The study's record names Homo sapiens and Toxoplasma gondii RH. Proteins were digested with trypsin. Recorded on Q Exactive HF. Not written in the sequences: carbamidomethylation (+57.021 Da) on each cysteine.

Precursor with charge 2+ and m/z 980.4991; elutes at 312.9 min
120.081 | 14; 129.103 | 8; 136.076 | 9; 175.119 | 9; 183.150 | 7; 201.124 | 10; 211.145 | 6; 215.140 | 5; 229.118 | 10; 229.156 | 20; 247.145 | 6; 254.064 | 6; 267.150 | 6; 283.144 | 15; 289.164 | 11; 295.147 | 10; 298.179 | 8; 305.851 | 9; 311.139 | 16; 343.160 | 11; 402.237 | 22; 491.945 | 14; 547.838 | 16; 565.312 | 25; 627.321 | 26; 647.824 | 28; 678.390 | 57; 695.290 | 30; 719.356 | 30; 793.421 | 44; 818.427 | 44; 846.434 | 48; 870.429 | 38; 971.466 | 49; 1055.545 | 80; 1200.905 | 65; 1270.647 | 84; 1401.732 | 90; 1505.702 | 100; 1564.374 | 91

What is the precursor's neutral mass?
Neutral mass: 1958.984 Da; formula: (m/z − 1.00728) × 2.

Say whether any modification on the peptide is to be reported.
No, none.

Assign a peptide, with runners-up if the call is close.
- IDINSFSQYVDLYLGGR: 0.99

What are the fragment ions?
120.081,immonium F
136.076,immonium Y
175.119,y1
201.124,a2
229.118,b2
289.164,y3
343.160,internal DIN
565.312,y5
627.321,y11-NH3^2
678.390,y6
793.421,y7
1055.545,y9
1270.647,y11

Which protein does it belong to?
DNA topoisomerase 2 (TGVEG_312230, A0A125YJP9, Toxoplasma gondii), residues 282 to 298; the same sequence is also encoded elsewhere (other genes: 1).